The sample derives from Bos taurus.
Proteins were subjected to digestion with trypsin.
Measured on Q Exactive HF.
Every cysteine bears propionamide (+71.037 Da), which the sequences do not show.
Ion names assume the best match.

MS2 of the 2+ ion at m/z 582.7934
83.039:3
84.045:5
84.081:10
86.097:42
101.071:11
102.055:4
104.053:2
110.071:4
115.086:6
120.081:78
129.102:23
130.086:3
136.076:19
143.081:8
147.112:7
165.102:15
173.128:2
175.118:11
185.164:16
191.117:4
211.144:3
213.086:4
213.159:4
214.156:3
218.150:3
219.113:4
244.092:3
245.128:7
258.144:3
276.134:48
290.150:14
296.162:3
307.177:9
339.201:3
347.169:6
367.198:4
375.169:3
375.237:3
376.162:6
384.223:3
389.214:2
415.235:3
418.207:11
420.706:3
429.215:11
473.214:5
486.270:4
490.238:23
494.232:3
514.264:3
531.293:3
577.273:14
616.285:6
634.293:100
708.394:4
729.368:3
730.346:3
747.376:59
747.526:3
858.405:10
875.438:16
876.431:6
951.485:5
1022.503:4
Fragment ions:
175.118 → y1
490.238 → y3
577.273 → y4
634.293 → y5
747.376 → y6
875.438 → y7
1022.503 → y8
143.081 → b2
290.150 → b3
418.207 → b4
531.293 → b5
376.162 → y2-17
473.214 → y3-17
616.285 → y5-18
729.368 → y6-18
730.346 → y6-17
858.405 → y7-17
429.215 → y7-18^2
514.264 → b5-17
115.086 → a2
191.117 → AF-28 internal
219.113 → AF internal
258.144 → LGS internal
276.134 → FQ internal
347.169 → AFQ internal
389.214 → FQL internal
84.045 → immonium Q-17
86.097 → immonium L/I
101.071 → immonium Q
120.081 → immonium F
Putative IDs:
- AAFQLGSPW[Dioxidation]R (confidence 90%)
Elemental formula: C53H77N15O15
Calculated mass: 1163.5724 Da
Error: -0.1 ppm
Share of listed intensity explained: 73%
Protein: Aldehyde dehydrogenase, mitochondrial (ALDH2, P20000)
Protein positions: 88-97
Taxon: Bos taurus